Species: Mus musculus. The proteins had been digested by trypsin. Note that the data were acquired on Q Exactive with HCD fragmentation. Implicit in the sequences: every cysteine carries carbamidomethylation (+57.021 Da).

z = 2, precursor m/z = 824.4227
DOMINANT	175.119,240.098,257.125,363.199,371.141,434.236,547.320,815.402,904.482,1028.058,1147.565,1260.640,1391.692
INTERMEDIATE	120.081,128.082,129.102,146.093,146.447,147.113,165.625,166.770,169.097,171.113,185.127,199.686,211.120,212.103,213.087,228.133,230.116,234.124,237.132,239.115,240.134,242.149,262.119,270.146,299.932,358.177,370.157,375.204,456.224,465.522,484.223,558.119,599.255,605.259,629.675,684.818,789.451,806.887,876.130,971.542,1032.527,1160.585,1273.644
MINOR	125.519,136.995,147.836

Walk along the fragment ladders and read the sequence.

At charge 2+, a precursor m/z of 824.4227 gives a neutral mass of 1646.831 Da.

y fragments, read from the C-terminus, starting with one water and one proton (19.018):
y1 175.119: +156.101 = R
y3 363.199: +188.080 = a gap, perhaps G + M, or S + T
y4 434.236: +71.037 = A
y5 547.320: +113.084 = L/I
y7 789.451: +242.131 = a gap, perhaps E + L/I, or K + N
y8 904.482: +115.031 = D
y9 1032.527: +128.045 = Q
y10 1147.565: +115.038 = D
y11 1260.640: +113.075 = L/I
y12 1391.692: +131.052 = M
The last y ion falls 256.15 short of MH+, which corresponds to a gap, perhaps K + Q

Combined: {256.15}MLDQD{242.131}LA{188.080}R. These steps give only the mass of each gap. L is written for L/I.

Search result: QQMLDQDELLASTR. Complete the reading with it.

- QQ: calculated 256.117, observed 256.15
- EL: calculated 242.127, observed 242.131
- ST: calculated 188.080, observed 188.080
Total: 1646.793 Da calculated, 1646.831 Da from the precursor.

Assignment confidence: probable
Fragment ions: {"y1": 175.12, "int. LA": 185.13, "b2-18": 239.12, "b2-17": 240.10, "b2": 257.13, "y3": 363.20, "b3-18": 370.16, "b3-17": 371.14, "y4": 434.24, "b4-17": 484.22, "y5": 547.32, "b5-17": 599.26, "y7": 789.45, "prec-18^2+": 815.40, "y8": 904.48, "y9": 1032.53, "y10": 1147.57, "y11": 1260.64, "y12": 1391.69}